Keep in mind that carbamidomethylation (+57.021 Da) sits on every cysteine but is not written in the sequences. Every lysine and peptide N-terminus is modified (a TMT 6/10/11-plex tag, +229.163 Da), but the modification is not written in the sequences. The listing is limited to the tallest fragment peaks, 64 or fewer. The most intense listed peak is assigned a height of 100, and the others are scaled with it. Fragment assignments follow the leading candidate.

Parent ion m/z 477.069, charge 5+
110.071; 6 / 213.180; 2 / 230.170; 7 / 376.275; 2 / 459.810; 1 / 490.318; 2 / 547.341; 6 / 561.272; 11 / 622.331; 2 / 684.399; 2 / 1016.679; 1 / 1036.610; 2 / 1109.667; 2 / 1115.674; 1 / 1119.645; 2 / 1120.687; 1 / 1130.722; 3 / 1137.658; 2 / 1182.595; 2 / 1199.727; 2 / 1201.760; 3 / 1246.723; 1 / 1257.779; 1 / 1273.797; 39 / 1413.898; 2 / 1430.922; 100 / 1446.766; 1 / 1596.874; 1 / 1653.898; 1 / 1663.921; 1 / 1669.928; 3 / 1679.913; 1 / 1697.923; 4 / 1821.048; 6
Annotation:
  561.27 b(3)+
  230.17 whole tag
  110.07 imm H
  1821.05 y(13)+
  547.34 y(3)+
  1697.92 b(12)+
  1669.93 a(12)+
  376.28 y(1)+
  1199.73 y(7)+
  684.40 y(4)+
  490.32 y(2)+
  1182.60 b(9)+
  622.33 internal PVRGPD
  1596.87 b(11)+
  1679.91 b(12)-H2O+
Match: ESDPVRGPDGKTHGNK
Confidence: probable, 90%
Mods: only the fixed ones
Molecular formula: C93[13C]12H172N27[15N]3O32
Monoisotopic mass: 2380.3068 Da
Explained intensity: 25%
Backbone bonds with an ion: 7 of 15
Taxon: Homo sapiens

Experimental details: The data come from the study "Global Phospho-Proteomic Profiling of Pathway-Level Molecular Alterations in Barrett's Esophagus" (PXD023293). The sample derives from Homo sapiens. The peptides come from proteins digested with trypsin. Which instrument? Q Exactive HF-X. These are deconvoluted peaks, so an ion of higher charge, the precursor included, can appear at its 1+ m/z.